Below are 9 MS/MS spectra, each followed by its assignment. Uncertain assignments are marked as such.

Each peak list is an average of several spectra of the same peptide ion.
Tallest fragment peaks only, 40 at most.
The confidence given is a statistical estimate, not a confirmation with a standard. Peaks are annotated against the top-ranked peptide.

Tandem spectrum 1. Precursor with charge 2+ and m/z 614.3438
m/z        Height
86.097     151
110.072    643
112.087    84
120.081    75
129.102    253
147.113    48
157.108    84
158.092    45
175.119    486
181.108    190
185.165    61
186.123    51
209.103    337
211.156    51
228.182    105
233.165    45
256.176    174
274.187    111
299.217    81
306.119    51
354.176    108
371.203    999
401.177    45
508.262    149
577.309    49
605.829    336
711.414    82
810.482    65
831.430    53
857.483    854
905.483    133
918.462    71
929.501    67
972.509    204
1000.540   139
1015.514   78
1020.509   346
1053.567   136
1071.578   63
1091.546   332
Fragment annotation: {"y1 +R": 175.119, "y8": 857.483, "y9 +N(deam)": 972.509, "y10 +V": 1071.578, "b2 +RV": 256.176, "b3 +N(deam)": 371.203, "b7": 711.414, "b8 +V": 810.482, "b10 +QD": 1053.567, "y1-18": 157.108, "y1-17": 158.092, "y3-17": 401.177, "b3-17": 354.176, "a2": 228.182, "prec-17(2+)": 605.829, "imm L/I": 86.097, "imm R-17": 112.087}
Putative IDs:
1) RVN(deam)GGLLVQDR (99%)

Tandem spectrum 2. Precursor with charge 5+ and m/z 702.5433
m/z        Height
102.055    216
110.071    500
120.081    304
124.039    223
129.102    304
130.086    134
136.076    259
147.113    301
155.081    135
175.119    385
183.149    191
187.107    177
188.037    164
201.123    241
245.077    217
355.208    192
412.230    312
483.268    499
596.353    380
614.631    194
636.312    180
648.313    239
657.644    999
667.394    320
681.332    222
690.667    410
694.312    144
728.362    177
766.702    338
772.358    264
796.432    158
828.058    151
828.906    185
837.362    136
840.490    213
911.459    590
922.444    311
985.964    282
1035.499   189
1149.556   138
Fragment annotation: {"y1 +K": 147.113, "y3 +HA": 355.208, "y4 +G": 412.230, "y5 +A": 483.268, "y6 +L": 596.353, "y7 +A": 667.394, "y8 +E": 796.432, "y9 +D": 911.459, "b7": 837.362, "b13(2+)": 772.358, "b14(2+) +L": 828.906, "b16(3+) +GQ": 614.631, "b17(2+) +E": 985.964, "b17(3+)": 657.644, "b18(2+) +V": 1035.499, "b18(3+)": 690.667, "b19(3+) +I": 728.362, "b20(2+) +D": 1149.556, "b20(3+)": 766.702, "y1-18": 129.102, "y1-17": 130.086, "y2-17": 201.123, "int PG": 155.081, "int SV": 187.107, "int DE": 245.077, "imm E": 102.055, "imm H": 110.071, "imm Y": 136.076}
Putative IDs:
1) RPGM(ox)YTDTTRPNHLGQEVIDNSVDEALAGHAK (99%)

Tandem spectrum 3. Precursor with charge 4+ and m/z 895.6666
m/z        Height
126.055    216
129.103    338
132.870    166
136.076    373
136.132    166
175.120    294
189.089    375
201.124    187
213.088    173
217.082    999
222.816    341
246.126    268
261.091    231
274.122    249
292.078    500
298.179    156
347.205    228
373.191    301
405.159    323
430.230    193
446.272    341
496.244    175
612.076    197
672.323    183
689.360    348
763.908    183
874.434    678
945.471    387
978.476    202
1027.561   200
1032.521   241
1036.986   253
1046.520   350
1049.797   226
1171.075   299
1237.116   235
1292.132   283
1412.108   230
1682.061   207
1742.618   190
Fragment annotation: {"y1 +R": 175.120, "y3 +AT": 347.205, "y4 +V": 446.272, "y6 +NE": 689.360, "y8 +GQ": 874.434, "y9 +A": 945.471, "y10 +T": 1046.520, "b2 +SE": 217.082, "y6-17": 672.323, "a2": 189.089, "int C(cam)LV": 373.191, "int MC(cam)L": 405.159}
Putative IDs:
1) SEMC(cam)LVM(ox)EQMGLVVEAHHHEVATAGQNEVATR (40%)
2) SEMC(cam)LVMEQM(ox)GLVVEAHHHEVATAGQNEVATR (30%)
3) SEM(ox)C(cam)LVMEQMGLVVEAHHHEVATAGQNEVATR (20%)
These differ only in where the modification sits.

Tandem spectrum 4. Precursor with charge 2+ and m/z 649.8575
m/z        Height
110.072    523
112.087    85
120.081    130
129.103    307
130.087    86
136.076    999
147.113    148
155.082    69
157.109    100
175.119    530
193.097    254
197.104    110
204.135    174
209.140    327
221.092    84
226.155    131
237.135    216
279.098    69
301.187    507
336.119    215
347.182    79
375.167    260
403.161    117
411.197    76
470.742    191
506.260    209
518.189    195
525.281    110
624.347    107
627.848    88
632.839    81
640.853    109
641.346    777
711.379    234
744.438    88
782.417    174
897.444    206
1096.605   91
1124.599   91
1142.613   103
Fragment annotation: {"y1 +R": 175.119, "y7": 744.438, "y11": 1142.613, "b9(2+)": 470.742, "b10(2+) +A": 506.260, "b11 +L": 1124.599, "y1-18": 157.109, "b2-17": 197.104, "a11": 1096.605, "prec-18(2+)": 640.853, "prec-17(2+)": 641.346, "imm H": 110.072, "imm R-17": 112.087, "imm F": 120.081}
Putative IDs:
1) RGFGHTLGNALR (90%)

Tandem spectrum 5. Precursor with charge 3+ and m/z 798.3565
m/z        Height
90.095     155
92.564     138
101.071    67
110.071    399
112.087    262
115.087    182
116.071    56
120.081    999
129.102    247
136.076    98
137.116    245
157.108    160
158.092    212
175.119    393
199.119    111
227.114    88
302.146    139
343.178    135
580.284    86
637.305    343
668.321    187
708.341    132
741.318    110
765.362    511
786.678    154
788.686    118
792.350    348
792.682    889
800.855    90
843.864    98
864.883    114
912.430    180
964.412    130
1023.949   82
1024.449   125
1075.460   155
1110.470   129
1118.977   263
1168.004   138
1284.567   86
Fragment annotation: {"y1 +R": 175.119, "y6": 580.284, "y7 +G": 637.305, "y8 +A": 708.341, "y9 +G": 765.362, "y10 +F": 912.430, "y16": 1284.567, "y26(2+)": 1075.460, "y27(2+) +S": 1118.977, "b8(2+)": 343.178, "b18(2+)": 741.318, "b24(2+)": 964.412, "y1-18": 157.108, "y1-17": 158.092, "y3-17": 302.146, "y27-17(2+)": 1110.470, "b2-17": 227.114, "b8-17": 668.321, "prec-18(3+)": 792.350, "prec-17(3+)": 792.682, "imm R-17": 112.087, "imm F": 120.081}
Putative IDs:
1) RSGGGGGRFSSCGGGGGSFGAGGGFGSR (90%)

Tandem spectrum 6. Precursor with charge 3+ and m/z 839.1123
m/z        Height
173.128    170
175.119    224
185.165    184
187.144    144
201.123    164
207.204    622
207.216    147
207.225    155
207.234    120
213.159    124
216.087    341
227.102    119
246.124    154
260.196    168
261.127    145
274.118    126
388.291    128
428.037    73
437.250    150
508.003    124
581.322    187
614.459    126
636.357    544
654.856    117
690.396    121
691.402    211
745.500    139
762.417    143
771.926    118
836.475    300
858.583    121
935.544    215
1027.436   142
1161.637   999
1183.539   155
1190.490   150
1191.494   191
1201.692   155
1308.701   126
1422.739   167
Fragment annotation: {"y2 +LK": 260.196, "y3 +K": 388.291, "y5 +LI": 614.459, "y6 +M": 745.500, "y7 +I": 858.583, "y10 +NND": 1201.692, "b2 +SI": 201.123, "b4 +VH": 437.250, "b11-18": 1183.539, "a2": 173.128}
Putative IDs:
1) SIVHPSYN(deam)SNTLNNDIMLIKLK (45%)
2) SIVHPSYNSN(deam)TLNNDIMLIKLK (40%)
These differ only in where the modification sits.

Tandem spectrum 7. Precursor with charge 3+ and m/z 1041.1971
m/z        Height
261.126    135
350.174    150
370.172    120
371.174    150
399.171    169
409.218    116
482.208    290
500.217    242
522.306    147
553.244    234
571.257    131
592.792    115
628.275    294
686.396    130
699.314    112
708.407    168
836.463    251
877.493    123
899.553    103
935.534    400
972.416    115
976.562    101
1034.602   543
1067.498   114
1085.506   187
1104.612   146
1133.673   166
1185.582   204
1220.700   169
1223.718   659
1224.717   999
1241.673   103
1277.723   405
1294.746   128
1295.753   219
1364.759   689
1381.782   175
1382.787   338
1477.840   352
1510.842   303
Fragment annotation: {"y3 +FSR": 409.218, "y4 +L": 522.306, "y6 +SV": 708.407, "y7 +Q": 836.463, "y8 +V": 935.534, "y9 +V": 1034.602, "y10 +V": 1133.673, "y11 +S": 1220.700, "y12 +G": 1277.723, "y13 +S": 1364.759, "y14 +I": 1477.840, "b10": 972.416, "b11 +L": 1085.506, "b12(2+) +V": 592.792, "b11-18": 1067.498}
Putative IDs:
1) SGSHGMTLNSLVSGGC(cam)VISGSVVVQSVLFSR (90%)

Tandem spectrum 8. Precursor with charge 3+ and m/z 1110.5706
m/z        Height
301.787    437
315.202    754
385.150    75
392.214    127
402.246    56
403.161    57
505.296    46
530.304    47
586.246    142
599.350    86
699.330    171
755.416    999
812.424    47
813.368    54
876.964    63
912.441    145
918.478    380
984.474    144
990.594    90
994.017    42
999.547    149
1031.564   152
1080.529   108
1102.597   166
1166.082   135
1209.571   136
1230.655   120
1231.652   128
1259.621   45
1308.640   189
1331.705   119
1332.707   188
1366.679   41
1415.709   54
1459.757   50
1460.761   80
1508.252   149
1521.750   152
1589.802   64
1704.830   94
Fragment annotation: {"y3 +PAK": 315.202, "y6 +VGQ": 599.350, "y10": 999.547, "b7": 812.424, "b9 +GD": 984.474, "b16(2+)": 876.964, "b18(2+) +AY": 994.017, "b21(2+) +TQD": 1166.082, "b26(2+)": 1415.709, "b28(2+) +GQ": 1508.252}
Putative IDs:
1) RVLENAEGDRTTPSIIAYTQDGETLVGQPAK (90%)

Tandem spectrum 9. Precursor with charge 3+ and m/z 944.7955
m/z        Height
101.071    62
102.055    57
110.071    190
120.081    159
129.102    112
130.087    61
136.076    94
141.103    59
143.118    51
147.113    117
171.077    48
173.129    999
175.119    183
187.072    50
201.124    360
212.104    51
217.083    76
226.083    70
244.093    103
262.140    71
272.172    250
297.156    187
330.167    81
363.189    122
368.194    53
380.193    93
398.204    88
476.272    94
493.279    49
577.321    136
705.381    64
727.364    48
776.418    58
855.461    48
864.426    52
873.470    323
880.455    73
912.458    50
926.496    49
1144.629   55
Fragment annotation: {"y1 +K": 147.113, "y2 +D": 262.140, "y3 +T": 363.189, "y4 +L": 476.272, "y5 +T": 577.321, "y6 +Q": 705.381, "y7 +A": 776.418, "y8 +P": 873.470, "y11 +TVA": 1144.629, "b2 +SI": 201.124, "b3 +E": 330.167, "y1-18": 129.102, "y1-17": 130.087, "y8-18": 855.461, "y9-18": 926.496, "a2": 173.129, "int DA": 187.072, "int TD": 217.083, "int EN-18": 226.083, "int EN": 244.093, "int PAQ": 297.156, "int APAQ": 368.194, "int PAQT": 398.204, "imm Q": 101.071, "imm E": 102.055, "imm H": 110.071, "imm F": 120.081}
Putative IDs:
1) SIENFDAMGIHTGDSITVAPAQTLTDK (90%)

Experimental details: The specimen is from Escherichia coli. Ion dissociation was performed by HCD.